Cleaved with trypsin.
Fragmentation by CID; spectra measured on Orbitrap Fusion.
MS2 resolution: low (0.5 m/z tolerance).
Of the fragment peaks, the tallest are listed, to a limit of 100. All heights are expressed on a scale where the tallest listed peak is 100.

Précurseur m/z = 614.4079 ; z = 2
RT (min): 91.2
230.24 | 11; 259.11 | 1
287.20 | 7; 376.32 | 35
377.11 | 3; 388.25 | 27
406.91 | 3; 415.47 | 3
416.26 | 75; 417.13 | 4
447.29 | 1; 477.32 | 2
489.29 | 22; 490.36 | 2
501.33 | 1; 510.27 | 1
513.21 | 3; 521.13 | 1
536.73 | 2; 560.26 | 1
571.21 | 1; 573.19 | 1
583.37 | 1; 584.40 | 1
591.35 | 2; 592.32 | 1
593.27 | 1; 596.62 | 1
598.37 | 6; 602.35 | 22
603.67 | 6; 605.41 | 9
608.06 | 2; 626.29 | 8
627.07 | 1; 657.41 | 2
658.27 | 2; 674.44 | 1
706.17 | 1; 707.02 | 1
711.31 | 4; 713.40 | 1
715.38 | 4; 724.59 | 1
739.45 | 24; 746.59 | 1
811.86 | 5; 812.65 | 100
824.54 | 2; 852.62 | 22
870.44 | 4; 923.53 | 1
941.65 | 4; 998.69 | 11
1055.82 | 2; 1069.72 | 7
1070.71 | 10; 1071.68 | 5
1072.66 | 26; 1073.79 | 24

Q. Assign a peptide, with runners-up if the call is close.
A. (tmt)-GEPLLIK(tmt) (0.99)

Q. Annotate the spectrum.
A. 287.20 b1, 376.32 y1, 388.25 a2, 406.91 y5++, 416.26 b2, 417.13 b2 iso1, 489.29 y2, 490.36 y2 iso1, 513.21 b3, 598.37 a4, 602.35 y3, 605.41 precursor-H2O++, 626.29 b4, 715.38 y4, 739.45 b5, 812.65 y5, 852.62 b6, 941.65 y6

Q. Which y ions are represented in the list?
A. y1, y2, y3, y4, y5 and y6.

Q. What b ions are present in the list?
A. b1, b2, b3, b4, b5 and b6.